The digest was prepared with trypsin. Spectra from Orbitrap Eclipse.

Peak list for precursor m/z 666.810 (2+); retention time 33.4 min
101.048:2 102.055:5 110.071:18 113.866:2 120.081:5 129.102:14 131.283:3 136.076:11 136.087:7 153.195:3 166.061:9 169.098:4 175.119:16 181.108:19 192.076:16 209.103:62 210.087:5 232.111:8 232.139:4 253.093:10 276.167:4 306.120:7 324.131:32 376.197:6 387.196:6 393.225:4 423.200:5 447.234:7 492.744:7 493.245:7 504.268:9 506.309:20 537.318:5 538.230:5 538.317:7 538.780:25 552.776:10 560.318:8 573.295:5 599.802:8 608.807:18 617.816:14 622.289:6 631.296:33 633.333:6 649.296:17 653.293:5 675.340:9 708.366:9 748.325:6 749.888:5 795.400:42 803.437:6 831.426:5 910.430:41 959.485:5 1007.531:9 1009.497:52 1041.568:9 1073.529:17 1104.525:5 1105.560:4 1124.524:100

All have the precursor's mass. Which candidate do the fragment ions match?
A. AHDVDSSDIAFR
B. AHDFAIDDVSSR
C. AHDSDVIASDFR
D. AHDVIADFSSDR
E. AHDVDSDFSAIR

The answer is AHDVDSSDIAFR, option A.

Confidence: fairly high
Identified fragments: 110.071 immonium H, 120.081 immonium F, 175.119 y1, 181.108 a2, 209.103 b2, 253.093 internal HD, 306.120 b3-H2O, 324.131 b3, 376.197 y3-NH3, 393.225 y3, 423.200 b4, 506.309 y4, 538.230 b5, 622.289 y11-H2O^2, 631.296 y11^2, 708.366 y6, 795.400 y7, 910.430 y8, 1009.497 y9, 1124.524 y10